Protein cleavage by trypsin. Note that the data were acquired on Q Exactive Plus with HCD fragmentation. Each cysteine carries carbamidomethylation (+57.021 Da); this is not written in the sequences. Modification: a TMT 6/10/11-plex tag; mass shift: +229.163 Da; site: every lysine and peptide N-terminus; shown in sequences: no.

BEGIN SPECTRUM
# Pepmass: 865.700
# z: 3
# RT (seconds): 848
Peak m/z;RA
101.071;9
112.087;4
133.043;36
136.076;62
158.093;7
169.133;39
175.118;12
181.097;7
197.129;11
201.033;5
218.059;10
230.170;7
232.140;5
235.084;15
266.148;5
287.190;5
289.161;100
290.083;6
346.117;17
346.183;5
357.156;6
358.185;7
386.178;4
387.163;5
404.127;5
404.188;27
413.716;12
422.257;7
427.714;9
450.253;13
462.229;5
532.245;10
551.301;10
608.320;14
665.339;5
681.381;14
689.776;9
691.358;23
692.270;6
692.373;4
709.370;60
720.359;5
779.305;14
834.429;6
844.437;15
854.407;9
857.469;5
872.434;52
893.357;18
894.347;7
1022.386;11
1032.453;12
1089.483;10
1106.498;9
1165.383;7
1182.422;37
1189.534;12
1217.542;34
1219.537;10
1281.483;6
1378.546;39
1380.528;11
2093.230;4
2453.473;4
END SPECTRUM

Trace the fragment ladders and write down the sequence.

The precursor ion (m/z 865.700, charge 3+) has a neutral mass of 2594.078 Da.

y ions, from the C-terminus, starting at water plus a proton (19.018):
y1 175.118: +156.100 = R
y2 232.140: +57.022 = G
y3 289.161: +57.021 = G
y4 404.188: +115.027 = possibly D
y5 532.245: +128.057 = Q
y6 692.270: +160.025 = C(+57.02)
y7 779.305: +87.035 = S
y8 893.357: +114.052 = N
y9 1022.386: +129.029 = E
y10 1182.422: +160.036 = C(+57.02)
y11 1281.483: +99.061 = V
y12 1378.546: +97.063 = P
From the final y ion to the full peptide (MH+): 1216.54 = unidentified residues

Reading from the N-terminal end, the b series starts at a proton (1.007):
b1 287.190: +286.183 = G with the terminal +229.16
b2 450.253: +163.063 = Y
b3 551.301: +101.048 = T
b4 608.320: +57.019 = G
b5 709.370: +101.050 = T
b6 872.434: +163.064 = Y
b7 1032.453: +160.019 = C(+57.02)
b8 1089.483: +57.030 = G
b9 1217.542: +128.059 = Q

Sequence with mass gaps: GYTGTYCGQPVCENSCQ(115.027 Da)GGR.

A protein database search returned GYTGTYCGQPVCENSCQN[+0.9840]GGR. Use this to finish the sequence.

N[+0.9840] accounts for the 115.027 gap (calc. 115.027).
Its calculated mass is 2594.079 Da, and the precursor gives 2594.078.

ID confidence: 99%
Labelled peaks: 175.118 = y1 +R; 232.140 = y2 +G; 289.161 = y3 +G; 404.188 = y4 +N[+0.9840]; 532.245 = y5 +Q; 692.270 = y6 +C; 779.305 = y7 +S; 893.357 = y8 +N; 1022.386 = y9 +E; 1182.422 = y10 +C; 1281.483 = y11 +V; 1378.546 = y12 +P; 689.776 = y12++; 287.190 = b1 +G; 450.253 = b2 +Y; 551.301 = b3 +T; 608.320 = b4 +G; 709.370 = b5 +T; 872.434 = b6 +Y; 1032.453 = b7 +C; 1089.483 = b8 +G; 1217.542 = b9 +Q; 158.093 = y1-NH3; 386.178 = y4-H2O; 387.163 = y4-NH3; 691.358 = b5-H2O; 422.257 = a2; 844.437 = a6; 169.133 = int PV-CO; 197.129 = int PV; 218.059 = int CG; 346.117 = int CGQ; 357.156 = int PVC; 101.071 = imm Q; 112.087 = imm R-NH3; 133.043 = imm C(cam); 136.076 = imm Y; 230.170 = whole tag